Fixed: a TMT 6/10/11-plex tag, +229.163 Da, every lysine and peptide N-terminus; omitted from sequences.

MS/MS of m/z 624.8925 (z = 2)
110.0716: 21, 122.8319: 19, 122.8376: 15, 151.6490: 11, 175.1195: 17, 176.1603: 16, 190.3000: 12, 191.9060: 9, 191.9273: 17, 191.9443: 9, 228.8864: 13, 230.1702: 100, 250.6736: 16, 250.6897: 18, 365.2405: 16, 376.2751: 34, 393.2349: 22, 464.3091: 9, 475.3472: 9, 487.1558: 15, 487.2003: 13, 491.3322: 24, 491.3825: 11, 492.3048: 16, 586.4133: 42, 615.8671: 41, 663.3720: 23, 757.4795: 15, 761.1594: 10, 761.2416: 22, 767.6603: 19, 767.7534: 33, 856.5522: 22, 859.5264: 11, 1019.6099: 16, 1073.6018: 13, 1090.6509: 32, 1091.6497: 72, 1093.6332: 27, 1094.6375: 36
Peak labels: intact tag = 230.17 | a1 = 365.24 | y1 = 376.28 | b1 = 393.23 | a2 = 464.31 | b2 = 492.30 | y3 = 586.41 | b4 = 663.37 | y5 = 757.48 | y6 = 856.55
Proposed sequence: YVGNPLK [95%]
PTMs: only the fixed ones
Theoretical neutral mass: 1247.7644 Da
Precursor error: +4.9 ppm
Precursor neutral mass: 1247.770 Da

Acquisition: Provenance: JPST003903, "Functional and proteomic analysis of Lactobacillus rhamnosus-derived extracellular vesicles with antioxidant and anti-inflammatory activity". Species of origin: Lacticaseibacillus rhamnosus. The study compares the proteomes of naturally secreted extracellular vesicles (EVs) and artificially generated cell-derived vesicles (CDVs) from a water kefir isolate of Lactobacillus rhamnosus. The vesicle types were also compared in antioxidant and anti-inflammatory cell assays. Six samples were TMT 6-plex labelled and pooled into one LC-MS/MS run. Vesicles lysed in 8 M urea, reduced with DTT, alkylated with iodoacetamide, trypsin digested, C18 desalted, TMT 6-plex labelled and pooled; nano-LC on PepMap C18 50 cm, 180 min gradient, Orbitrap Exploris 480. Recorded for this sample: strain: BS-Pro-8 (KCTC 15876BP); material: bacterial vesicles (extracellular vesicles and cell-derived vesicles, pooled); method: TMT 6-plex, nano-LC C18, Orbitrap Exploris 480; tmt channels: extracellular vesicles and cell-derived vesicles. Proteins were proteolysed with trypsin. Fragment ions were generated by HCD.